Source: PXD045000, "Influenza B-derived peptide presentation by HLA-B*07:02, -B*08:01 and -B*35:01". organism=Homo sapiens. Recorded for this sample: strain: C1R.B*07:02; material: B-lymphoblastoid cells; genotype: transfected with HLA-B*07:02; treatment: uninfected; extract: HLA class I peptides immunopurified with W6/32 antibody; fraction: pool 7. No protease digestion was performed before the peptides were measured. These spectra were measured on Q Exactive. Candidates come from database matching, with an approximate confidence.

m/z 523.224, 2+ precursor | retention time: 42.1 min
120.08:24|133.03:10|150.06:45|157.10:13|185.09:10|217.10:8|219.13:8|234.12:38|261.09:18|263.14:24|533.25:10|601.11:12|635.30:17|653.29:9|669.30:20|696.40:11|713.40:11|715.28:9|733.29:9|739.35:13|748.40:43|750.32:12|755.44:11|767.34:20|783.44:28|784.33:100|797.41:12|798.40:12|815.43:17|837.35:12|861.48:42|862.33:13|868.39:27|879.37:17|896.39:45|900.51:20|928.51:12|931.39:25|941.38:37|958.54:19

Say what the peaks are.
150.06 = y1 +M; 669.30 = y5; 784.33 = y6 +D; 931.39 = y7 +F; 533.25 = b4; 767.34 = b6 +FS; 896.39 = b7 +E; 261.09 = y2-H2O; 750.32 = b6-NH3; 879.37 = b7-NH3; 234.12 = a2; 739.35 = a6; 868.39 = a7

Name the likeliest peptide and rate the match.
1) NFDRFSEM [secure]

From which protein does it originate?
Prostaglandin E synthase 3 (PTGES3, Q15185), residues 119 to 126.